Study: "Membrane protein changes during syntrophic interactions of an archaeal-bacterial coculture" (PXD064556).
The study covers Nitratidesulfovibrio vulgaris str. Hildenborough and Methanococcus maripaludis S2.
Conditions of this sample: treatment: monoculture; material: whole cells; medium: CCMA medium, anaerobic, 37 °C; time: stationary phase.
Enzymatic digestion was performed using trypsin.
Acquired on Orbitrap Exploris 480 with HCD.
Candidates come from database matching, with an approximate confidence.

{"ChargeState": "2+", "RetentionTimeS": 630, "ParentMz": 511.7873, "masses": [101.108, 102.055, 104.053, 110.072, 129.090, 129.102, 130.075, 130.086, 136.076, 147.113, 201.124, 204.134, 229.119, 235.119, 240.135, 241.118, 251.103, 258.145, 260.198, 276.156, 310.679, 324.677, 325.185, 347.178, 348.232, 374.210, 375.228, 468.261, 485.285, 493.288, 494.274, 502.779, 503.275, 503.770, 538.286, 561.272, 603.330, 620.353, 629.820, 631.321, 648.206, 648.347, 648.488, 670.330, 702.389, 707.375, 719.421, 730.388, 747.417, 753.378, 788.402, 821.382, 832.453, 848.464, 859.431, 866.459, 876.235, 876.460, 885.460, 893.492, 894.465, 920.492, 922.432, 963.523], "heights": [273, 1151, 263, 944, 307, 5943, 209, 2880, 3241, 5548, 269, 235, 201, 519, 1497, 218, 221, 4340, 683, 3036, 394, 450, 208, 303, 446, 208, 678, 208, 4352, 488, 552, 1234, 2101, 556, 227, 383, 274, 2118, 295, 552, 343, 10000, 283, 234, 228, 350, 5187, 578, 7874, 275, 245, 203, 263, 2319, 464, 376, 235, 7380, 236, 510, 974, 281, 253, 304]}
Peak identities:
  147.113 y1+ +K
  276.156 y2+ +E
  375.228 y3+ +V
  538.286 y4+ +Y
  753.378 y6+ +TN
  866.459 y7+ +L
  485.285 b4+
  648.347 b5+ +Y
  324.677 b5++
  747.417 b6+ +V
  374.210 b6++
  876.460 b7+ +E
  129.102 y1-H2O+
  130.086 y1-NH3+
  258.145 y2-H2O+
  468.261 b4-NH3+
  631.321 b5-NH3+
  730.388 b6-NH3+
  859.431 b7-NH3+
  620.353 a5+
  719.421 a6+
  848.464 a7+
  502.779 parent-H2O++
  503.275 parent-NH3++
  201.124 int VE-CO
  229.119 int VE
  101.108 immonium K
  102.055 immonium E
  136.076 immonium Y
Leading candidate: RLTNYVEK
Reliability: very high, 99%
Also possible: -
Mass error: +4.3 ppm
Share of listed intensity explained: 84%
Bonds covered: 6 of 7
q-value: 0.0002
Source protein: Replication factor C small subunit (rfcS, Q6M044)
Protein positions: 26-33
Precursor neutral mass: 1021.560 Da
Residues whose order the peaks leave open: T3-N4